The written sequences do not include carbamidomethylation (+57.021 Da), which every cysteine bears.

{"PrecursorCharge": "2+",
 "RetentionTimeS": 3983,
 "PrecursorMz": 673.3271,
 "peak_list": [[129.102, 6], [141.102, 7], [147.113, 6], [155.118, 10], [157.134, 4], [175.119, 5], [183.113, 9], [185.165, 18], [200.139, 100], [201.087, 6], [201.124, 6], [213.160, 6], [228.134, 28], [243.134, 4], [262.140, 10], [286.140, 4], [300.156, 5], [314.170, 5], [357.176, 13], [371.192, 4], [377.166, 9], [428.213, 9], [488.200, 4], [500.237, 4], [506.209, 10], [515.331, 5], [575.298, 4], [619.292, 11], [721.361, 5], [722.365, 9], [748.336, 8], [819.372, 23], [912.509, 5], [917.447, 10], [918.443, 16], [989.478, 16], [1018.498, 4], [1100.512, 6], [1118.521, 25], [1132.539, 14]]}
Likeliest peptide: NIEAVAEIEDDK, probability 0.99
Calculated monoisotopic mass: 1344.6409 Da
Matched intensity: 72%
Backbone bonds with an ion: 10 of 11
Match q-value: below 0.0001
Protein match: Protein TRIGALACTOSYLDIACYLGLYCEROL 2, chloroplastic (TGD2, Q9LTR2)
Location: 166-177
Marked peaks:
147.113 y1
262.140 y2
377.166 y3
506.209 y4
619.292 y5
748.336 y6
819.372 y7
918.443 y8
989.478 y9
1118.521 y10
228.134 b2
357.176 b3
428.213 b4
129.102 y1-H2O
488.200 y4-H2O
1100.512 y10-H2O
200.139 a2
201.087 int(EA)
243.134 int(IE)
300.156 int(EAV)
314.170 int(IEA)
371.192 int(EAVA)

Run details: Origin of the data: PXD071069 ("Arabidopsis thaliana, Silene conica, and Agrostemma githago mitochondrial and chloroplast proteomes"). The study asks how loss of mitochondrial tRNA and ribosomal protein genes has reshaped the mitochondrial translation machinery, by comparing proteomes of purified mitochondria, purified chloroplasts and total leaf tissue across flowering plants with different mitochondrial gene content. Two biological replicates were taken per species and sample type. This subset holds the Arabidopsis thaliana purified chloroplast replicates. Conditions of this sample: organism: Arabidopsis thaliana; strain: Col-0; material: purified chloroplasts from rosette leaves; time: about 9 weeks after sowing; medium: potting mix, short day (10 h light); extract: PreOmics iST lysis, S-trap tryptic digest. Protease: trypsin. Fragmentation was carried out by HCD, with Q Exactive HF as the instrument.